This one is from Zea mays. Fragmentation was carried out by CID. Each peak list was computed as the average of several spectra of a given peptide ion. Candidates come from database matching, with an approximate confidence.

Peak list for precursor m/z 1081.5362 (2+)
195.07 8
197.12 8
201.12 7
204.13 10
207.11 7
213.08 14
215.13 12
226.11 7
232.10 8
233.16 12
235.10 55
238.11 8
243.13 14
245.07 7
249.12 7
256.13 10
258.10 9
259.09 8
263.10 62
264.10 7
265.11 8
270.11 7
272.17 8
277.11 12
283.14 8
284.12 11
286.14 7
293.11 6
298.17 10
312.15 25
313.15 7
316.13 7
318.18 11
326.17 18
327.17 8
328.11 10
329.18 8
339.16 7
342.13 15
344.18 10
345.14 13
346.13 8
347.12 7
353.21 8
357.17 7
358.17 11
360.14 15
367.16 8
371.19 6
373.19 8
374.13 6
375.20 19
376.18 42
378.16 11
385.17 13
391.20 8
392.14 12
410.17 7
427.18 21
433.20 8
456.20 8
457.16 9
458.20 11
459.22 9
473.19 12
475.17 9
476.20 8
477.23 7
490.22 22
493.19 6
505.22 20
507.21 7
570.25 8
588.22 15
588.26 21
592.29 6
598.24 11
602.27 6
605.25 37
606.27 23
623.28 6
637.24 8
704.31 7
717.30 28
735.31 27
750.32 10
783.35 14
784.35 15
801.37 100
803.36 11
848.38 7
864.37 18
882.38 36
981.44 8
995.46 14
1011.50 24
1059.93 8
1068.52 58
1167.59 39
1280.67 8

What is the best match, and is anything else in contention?
DFLETEFIVGPIPVDDGNGK
Match probability: 0.99
Other possibilities: nothing close

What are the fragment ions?
204.13 (y2); 318.18 (y3); 375.20 (y4); 490.22 (y5); 605.25 (y6); 704.31 (y7); 801.37 (y8); 1011.50 (y10); 1068.52 (y11); 1167.59 (y12); 1280.67 (y13); 263.10 (b2); 376.18 (b3); 505.22 (b4); 606.27 (b5); 735.31 (b6); 882.38 (b7); 995.46 (b8); 473.19 (y5-NH3); 588.22 (y6-NH3); 783.35 (y8-H2O); 784.35 (y8-NH3); 358.17 (b3-H2O); 588.26 (b5-H2O); 717.30 (b6-H2O); 864.37 (b7-H2O); 235.10 (a2); 477.23 (a4); 197.12 (PV internal); 215.13 (LE-CO internal); 243.13 (LE internal); 249.12 (EF-CO internal); 277.11 (EF internal); 312.15 (PVD internal); 326.17 (LET-H2O internal); 342.13 (ETE-H2O internal); 344.18 (LET internal); 360.14 (ETE internal); 378.16 (TEF internal); 427.18 (PVDD internal); 507.21 (ETEF internal); 598.24 (PVDDGN internal); 264.10 (b2 13C); 313.15 (PVD internal 13C); 327.17 (LET-H2O internal 13C)